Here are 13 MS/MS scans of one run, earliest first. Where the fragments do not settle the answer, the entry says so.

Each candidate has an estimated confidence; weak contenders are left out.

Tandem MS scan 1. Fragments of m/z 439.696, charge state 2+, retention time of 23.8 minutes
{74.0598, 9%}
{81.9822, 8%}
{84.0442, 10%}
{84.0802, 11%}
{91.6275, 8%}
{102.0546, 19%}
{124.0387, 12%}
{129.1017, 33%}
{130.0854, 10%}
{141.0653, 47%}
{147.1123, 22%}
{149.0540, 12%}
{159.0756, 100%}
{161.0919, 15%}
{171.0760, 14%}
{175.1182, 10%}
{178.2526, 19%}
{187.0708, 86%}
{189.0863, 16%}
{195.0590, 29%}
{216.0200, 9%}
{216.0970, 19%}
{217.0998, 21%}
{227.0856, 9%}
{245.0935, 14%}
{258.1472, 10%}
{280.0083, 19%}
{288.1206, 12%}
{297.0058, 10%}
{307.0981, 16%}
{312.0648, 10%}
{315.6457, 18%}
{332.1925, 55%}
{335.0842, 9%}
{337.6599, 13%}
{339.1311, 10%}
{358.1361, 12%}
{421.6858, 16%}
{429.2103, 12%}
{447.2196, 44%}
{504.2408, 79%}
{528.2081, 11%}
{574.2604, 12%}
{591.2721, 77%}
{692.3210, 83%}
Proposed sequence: GETSGN[Deamidated]GQK
Est. probability: 98%
Assigned peaks: 74.0598 immonium T | 84.0442 immonium E-H2O | 84.0802 immonium K-NH3 | 102.0546 immonium E | 129.1017 y1-H2O | 130.0854 y1-NH3 | 147.1123 y1 | 159.0756 a2 | 161.0919 int(TS-CO) | 171.0760 int(TS-H2O) | 187.0708 b2 | 189.0863 int(TS) | 258.1472 y2-NH3 | 288.1206 b3 | 332.1925 y3 | 337.6599 y7-H2O++ | 358.1361 int(GN[Deamidated]GQ) | 429.2103 y4-H2O | 447.2196 y4 | 504.2408 y5 | 591.2721 y6 | 692.3210 y7

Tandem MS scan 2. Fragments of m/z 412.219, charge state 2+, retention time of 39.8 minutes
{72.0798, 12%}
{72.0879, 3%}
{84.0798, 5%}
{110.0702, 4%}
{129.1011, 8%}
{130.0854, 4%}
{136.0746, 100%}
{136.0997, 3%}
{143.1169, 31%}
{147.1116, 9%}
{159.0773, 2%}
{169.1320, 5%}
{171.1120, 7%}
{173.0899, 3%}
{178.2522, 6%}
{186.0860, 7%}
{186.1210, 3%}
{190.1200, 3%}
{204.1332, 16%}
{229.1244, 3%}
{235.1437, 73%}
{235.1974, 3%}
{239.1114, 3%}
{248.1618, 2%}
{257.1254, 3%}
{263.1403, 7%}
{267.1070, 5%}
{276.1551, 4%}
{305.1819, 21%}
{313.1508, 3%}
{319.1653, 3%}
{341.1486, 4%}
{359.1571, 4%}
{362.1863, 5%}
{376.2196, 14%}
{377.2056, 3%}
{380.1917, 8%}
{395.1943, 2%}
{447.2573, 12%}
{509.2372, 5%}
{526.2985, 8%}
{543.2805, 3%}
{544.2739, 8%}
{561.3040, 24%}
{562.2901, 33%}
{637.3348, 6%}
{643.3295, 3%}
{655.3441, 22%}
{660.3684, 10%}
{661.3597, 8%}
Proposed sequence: YVNAATGK
Est. probability: 99%
Assigned peaks: 72.0798 immonium V | 84.0798 immonium K-NH3 | 129.1011 y1-H2O | 130.0854 y1-NH3 | 136.0746 immonium Y | 147.1116 y1 | 159.0773 int(TG) | 186.0860 int(NA) | 204.1332 y2 | 235.1437 a2 | 257.1254 int(NAA) | 263.1403 b2 | 305.1819 y3 | 376.2196 y4 | 447.2573 y5 | 543.2805 y6-H2O | 544.2739 y6-NH3 | 561.3040 y6 | 660.3684 y7

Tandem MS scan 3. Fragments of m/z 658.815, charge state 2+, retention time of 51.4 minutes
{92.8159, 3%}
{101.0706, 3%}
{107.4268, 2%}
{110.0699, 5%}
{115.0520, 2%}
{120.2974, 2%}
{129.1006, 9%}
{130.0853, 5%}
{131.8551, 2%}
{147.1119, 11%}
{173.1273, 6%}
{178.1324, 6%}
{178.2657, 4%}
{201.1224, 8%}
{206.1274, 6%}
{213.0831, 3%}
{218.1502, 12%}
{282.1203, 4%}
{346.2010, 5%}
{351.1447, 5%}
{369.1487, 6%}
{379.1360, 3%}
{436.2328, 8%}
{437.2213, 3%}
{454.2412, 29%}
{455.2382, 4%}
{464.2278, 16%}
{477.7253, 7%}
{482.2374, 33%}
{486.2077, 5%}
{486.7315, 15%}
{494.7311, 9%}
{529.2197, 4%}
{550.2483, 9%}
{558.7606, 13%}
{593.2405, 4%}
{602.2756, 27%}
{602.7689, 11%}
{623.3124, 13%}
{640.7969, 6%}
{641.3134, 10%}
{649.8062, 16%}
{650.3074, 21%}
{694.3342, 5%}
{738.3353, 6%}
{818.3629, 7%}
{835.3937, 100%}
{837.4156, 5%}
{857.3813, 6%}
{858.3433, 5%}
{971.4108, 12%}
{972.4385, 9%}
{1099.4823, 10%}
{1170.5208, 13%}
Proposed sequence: LSGSHPDYNQAK
Est. probability: 99%
Assigned peaks: 101.0706 immonium Q | 110.0699 immonium H | 130.0853 y1-NH3 | 147.1119 y1 | 173.1273 a2 | 201.1224 b2 | 218.1502 y2 | 282.1203 int(GSH) | 454.2412 a5 | 464.2278 b5-H2O | 477.7253 y8-H2O++ | 482.2374 b5 | 486.2077 b9++ | 486.7315 y8++ | 550.2483 b10++ | 558.7606 y10++ | 602.2756 y11++ | 623.3124 y5 | 649.8062 parent-H2O++ | 650.3074 parent-NH3++ | 738.3353 y6 | 818.3629 y7-NH3 | 835.3937 y7 | 857.3813 b8 | 971.4108 b9 | 972.4385 y8 | 1099.4823 b10 | 1170.5208 b11

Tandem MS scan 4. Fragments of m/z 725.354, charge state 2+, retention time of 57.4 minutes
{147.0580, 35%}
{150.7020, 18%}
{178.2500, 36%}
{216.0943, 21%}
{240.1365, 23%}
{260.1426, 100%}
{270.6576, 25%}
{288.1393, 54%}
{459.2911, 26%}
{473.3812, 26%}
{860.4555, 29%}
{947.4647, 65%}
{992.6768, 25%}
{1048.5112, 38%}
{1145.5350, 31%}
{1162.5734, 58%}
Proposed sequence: C[+71.0371]LNTSTNAN[+0.9840]GAIAK
Est. probability: 80%
Competing matches: C[+71.0371]LNTSTN[+0.9840]ANGAIAK (confidence 10%)
The peaks do not settle the modification site.
Assigned peaks under the best match: 147.0580 a1 | 260.1426 a2 | 288.1393 b2 | 459.2911 y5 | 860.4555 y9 | 947.4647 y10 | 1048.5112 y11 | 1145.5350 y12-NH3 | 1162.5734 y12

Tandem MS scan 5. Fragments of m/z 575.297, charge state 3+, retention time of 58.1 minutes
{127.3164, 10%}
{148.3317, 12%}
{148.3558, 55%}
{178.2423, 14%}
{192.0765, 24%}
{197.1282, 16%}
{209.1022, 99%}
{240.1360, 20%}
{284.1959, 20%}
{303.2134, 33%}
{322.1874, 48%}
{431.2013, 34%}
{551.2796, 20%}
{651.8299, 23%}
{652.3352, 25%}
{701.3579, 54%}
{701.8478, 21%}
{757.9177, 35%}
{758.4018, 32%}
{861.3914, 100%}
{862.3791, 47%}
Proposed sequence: unidentified

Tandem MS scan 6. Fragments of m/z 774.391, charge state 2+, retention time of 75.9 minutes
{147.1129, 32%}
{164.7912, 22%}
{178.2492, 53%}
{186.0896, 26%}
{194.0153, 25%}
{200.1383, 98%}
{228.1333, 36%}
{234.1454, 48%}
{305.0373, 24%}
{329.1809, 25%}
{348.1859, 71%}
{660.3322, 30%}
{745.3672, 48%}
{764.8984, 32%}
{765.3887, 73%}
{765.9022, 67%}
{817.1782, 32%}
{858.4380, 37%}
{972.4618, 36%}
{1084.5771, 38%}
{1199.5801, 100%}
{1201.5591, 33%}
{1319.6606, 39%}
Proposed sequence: NITDLREEIDNSK selected as M+1
Est. probability: 99%
Assigned peaks: 147.1129 y1 | 200.1383 a2 | 228.1333 b2 | 234.1454 y2 | 329.1809 b3 | 348.1859 y3 | 660.3322 y11++ | 764.8984 parent-H2O++ | 765.3887 parent-NH3++ | 972.4618 y8-H2O | 1084.5771 b9 | 1199.5801 b10 | 1201.5591 y10-NH3 | 1319.6606 y11

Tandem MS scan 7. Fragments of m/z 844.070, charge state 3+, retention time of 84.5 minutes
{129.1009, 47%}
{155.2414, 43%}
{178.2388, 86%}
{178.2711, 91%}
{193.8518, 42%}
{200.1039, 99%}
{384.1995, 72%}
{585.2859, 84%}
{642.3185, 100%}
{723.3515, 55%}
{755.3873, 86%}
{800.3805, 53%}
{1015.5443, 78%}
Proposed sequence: AQEDVDNKNTEN[Deamidated]GVFILGPPEDK
Est. probability: 45%
Competing matches: AQEDVDNKN[Deamidated]TENGVFILGPPEDK (confidence 5%); AQEDVDN[Deamidated]KNTENGVFILGPPEDK (confidence 5%)
Assigned peaks under the best match: 129.1009 y1-H2O | 200.1039 b2 | 585.2859 y5 | 642.3185 y6 | 755.3873 y7 | 1015.5443 y9

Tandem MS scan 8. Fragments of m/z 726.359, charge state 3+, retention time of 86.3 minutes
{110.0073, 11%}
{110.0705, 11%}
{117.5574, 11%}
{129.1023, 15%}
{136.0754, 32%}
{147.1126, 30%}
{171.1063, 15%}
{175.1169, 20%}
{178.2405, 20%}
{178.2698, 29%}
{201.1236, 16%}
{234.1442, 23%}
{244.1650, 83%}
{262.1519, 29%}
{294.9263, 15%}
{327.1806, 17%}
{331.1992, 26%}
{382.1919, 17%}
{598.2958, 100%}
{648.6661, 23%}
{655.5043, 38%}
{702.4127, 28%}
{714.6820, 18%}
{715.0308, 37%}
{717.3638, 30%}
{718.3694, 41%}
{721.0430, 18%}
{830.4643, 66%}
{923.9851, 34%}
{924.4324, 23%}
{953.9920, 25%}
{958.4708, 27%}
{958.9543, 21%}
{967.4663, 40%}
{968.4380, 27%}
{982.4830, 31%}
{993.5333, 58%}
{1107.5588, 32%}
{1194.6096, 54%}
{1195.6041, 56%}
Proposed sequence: GRREEIFGLDTYAAGSTSPK plus a sodium ion in place of a proton (+21.982 Da), site not determined
Est. probability: 40%
Assigned peaks: 129.1023 y1-H2O | 136.0754 immonium Y | 147.1126 y1 | 244.1650 y2 | 331.1992 y3 | 382.1919 b6++ | 598.2958 b10++ | 718.3694 y8 | 958.9543 b18-NH3++ | 967.4663 b8 | 982.4830 y10 | 1195.6041 b10

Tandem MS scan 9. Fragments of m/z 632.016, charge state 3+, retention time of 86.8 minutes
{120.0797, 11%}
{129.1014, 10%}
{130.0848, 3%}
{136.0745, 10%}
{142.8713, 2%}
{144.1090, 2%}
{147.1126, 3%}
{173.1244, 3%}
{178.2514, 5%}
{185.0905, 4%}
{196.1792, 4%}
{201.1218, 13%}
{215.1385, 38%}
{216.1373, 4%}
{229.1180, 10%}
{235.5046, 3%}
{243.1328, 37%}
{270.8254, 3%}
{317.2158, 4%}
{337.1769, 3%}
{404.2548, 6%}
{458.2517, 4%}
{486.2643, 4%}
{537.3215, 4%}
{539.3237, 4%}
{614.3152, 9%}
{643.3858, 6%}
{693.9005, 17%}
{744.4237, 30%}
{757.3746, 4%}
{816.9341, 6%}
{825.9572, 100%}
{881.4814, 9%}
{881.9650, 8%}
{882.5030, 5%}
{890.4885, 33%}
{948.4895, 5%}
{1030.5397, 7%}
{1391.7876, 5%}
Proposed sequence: IEYTTVRPLSSELSGLK selected as M+1
Est. probability: 99%
Assigned peaks: 129.1014 y1-H2O | 130.0848 y1-NH3 | 136.0745 immonium Y | 147.1126 y1 | 201.1218 int(TV) | 215.1385 a2 | 243.1328 b2 | 317.2158 y3 | 404.2548 y4 | 643.3858 y12++ | 693.9005 y13++ | 744.4237 y14++ | 825.9572 y15++ | 881.4814 y16-H2O++ | 881.9650 y16-NH3++ | 890.4885 y16++

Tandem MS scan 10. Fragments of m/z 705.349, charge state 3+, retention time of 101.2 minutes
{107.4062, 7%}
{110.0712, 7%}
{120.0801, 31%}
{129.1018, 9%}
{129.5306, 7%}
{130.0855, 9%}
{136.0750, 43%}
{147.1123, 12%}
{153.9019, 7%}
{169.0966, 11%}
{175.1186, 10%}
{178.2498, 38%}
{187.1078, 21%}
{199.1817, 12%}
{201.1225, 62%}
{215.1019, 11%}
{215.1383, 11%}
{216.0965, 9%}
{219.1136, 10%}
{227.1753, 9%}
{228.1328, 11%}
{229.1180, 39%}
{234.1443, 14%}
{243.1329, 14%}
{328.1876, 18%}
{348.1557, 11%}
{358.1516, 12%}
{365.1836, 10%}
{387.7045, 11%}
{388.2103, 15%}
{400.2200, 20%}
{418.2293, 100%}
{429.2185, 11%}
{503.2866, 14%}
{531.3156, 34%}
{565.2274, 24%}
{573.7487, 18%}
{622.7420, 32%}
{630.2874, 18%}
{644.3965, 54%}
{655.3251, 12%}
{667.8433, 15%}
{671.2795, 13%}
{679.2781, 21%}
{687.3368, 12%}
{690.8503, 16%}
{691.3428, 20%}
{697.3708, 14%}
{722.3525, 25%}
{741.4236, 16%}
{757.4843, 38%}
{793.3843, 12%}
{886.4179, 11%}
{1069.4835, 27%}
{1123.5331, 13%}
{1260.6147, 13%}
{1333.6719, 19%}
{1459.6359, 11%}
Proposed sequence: RKDS[Phospho]WFNDDLILLPSSK
Est. probability: 90%
Assigned peaks: 120.0801 immonium F | 129.1018 y1-H2O | 130.0855 y1-NH3 | 147.1123 y1 | 234.1443 y2 | 400.2200 y4-H2O | 418.2293 y4 | 531.3156 y5 | 565.2274 b8++ | 573.7487 b9-H3PO4++ | 622.7420 b9++ | 630.2874 b10-H3PO4++ | 644.3965 y6 | 655.3251 b5-H3PO4 | 679.2781 b10++ | 757.4843 y7

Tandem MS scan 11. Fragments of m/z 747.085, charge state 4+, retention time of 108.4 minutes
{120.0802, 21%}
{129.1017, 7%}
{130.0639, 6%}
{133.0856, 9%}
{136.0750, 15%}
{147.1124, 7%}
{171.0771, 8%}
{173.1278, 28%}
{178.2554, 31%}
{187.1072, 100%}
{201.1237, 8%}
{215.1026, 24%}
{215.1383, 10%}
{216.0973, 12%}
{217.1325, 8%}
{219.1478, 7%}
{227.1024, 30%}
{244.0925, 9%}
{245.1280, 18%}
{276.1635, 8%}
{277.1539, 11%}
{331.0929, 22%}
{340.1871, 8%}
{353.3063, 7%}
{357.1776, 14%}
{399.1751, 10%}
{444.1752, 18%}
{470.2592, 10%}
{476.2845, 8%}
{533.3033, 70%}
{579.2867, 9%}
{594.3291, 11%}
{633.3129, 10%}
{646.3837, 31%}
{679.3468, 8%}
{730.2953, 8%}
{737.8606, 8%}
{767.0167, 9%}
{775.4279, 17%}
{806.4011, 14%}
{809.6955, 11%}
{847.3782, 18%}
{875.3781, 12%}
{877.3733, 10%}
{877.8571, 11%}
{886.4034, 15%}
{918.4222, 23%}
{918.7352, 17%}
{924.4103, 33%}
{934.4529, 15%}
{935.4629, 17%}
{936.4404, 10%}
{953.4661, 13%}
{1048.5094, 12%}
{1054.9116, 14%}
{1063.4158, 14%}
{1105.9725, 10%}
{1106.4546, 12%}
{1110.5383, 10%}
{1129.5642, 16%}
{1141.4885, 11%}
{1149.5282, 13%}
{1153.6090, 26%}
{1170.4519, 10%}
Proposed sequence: DVNTEESDLFSTVTLYDNEEIGSLTR with a calcium ion in place of two protons (+37.947 Da) (unlocalised)
Est. probability: 40%
Assigned peaks: 120.0802 immonium F | 136.0750 immonium Y | 187.1072 a2 | 215.1026 b2 | 276.1635 y2 | 476.2845 y4 | 533.3033 y5 | 646.3837 y6 | 775.4279 y7 | 918.4222 y16++ | 1048.5094 y18++ | 1149.5282 y20++

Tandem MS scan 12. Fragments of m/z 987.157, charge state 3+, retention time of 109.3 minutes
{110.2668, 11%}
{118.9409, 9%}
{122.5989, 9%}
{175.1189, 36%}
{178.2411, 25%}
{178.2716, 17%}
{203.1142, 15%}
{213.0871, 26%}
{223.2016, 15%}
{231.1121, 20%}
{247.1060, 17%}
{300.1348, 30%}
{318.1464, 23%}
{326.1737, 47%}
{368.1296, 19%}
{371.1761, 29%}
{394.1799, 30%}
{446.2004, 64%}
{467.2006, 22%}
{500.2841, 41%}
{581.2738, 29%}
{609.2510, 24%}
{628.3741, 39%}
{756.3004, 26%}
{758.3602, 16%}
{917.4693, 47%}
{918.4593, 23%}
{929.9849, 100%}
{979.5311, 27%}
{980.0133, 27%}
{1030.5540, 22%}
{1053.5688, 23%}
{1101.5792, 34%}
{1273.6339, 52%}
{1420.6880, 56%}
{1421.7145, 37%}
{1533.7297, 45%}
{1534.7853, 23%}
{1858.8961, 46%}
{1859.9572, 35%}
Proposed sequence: [Formyl]-FASAGYMVFVPDILFGDAISSDKPIDR
Est. probability: 35%
Assigned peaks: 175.1189 y1 | 213.0871 int(PD) | 247.1060 b2 | 326.1737 int(PDI) | 394.1799 int(YMV) | 500.2841 y4 | 628.3741 y5 | 756.3004 b7 | 917.4693 y8 | 929.9849 y17++ | 979.5311 y18++ | 1030.5540 y9 | 1101.5792 y10 | 1273.6339 y12 | 1420.6880 y13 | 1858.8961 b17

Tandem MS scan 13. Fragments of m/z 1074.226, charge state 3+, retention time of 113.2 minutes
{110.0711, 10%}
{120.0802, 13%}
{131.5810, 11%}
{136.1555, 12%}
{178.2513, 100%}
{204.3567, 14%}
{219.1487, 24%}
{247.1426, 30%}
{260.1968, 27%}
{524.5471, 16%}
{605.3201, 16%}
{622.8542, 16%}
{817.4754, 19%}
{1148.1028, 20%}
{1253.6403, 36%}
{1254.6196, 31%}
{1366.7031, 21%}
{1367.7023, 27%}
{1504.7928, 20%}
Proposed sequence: FVLSN[Deamidated]GHAVALLYSMLHLTGYDLSIEDLK
Est. probability: 60%
Assigned peaks: 110.0711 immonium H | 120.0802 immonium F | 219.1487 a2 | 247.1426 b2 | 260.1968 y2 | 817.4754 y7 | 1148.1028 y20++ | 1253.6403 y11 | 1366.7031 y12 | 1367.7023 y12 M+1

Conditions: Experimental condition: organism: Saccharomyces cerevisiae. Protease for the digest: trypsin. Method used for fragmentation: HCD.